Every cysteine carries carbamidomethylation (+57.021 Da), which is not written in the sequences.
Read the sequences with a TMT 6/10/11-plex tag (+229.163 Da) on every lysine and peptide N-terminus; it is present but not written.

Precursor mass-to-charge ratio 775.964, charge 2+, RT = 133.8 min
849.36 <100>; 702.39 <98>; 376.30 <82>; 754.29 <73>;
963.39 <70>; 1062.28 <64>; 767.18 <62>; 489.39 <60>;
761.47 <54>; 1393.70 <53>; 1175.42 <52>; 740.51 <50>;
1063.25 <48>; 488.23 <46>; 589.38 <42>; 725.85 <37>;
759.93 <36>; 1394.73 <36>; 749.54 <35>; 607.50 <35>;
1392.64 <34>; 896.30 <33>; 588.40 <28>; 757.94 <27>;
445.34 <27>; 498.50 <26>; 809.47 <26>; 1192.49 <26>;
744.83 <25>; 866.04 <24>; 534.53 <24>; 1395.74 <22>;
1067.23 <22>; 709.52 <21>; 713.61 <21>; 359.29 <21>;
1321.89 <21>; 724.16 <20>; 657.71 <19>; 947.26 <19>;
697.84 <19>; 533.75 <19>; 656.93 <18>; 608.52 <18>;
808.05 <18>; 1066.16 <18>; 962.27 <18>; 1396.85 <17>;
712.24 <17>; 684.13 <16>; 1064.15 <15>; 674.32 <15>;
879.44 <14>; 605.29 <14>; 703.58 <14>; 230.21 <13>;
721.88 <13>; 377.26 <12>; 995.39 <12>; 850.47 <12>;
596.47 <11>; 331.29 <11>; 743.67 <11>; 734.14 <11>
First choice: EETLFNVIK (confidence 99%)
Modifications: only the fixed ones; Elemental formula: C66[13C]8H121N13[15N]2O20; Calculated monoisotopic mass: 1549.9121 Da; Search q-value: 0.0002; Protein match: Inositol 1,4,5-trisphosphate-gated calcium channel ITPR3 (ITPR3, Q14573); Location: 2352-2360; Neutral mass: 1549.913 Da; Stretches of unproven order: L4-F5
Fragment matches: 849.36 y5 or b5 | 702.39 y4 | 376.30 y1 | 963.39 b6 | 1062.28 b7 | 767.18 parent-18^2 | 489.39 y2 | 1175.42 b8 | 1063.25 b7+i | 488.23 b2 | 589.38 b3 | 588.40 y3 | 1192.49 y8 | 359.29 b1 | 703.58 y4+i | 377.26 y1+i | 331.29 a1

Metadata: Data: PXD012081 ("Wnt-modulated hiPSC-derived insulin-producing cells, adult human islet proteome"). Biological source: Homo sapiens. Sample conditions: run type: fraction series; material: hiPSC-derived pancreatic endocrine cells and adult pancreatic islets (mixed in TMT pool); extract: basic pH reversed-phase peptide fraction. Protease: trypsin. The instrument in this experiment was Orbitrap Fusion; ions were fragmented by CID. Fragments were measured at unit resolution, so match them within 0.5 m/z.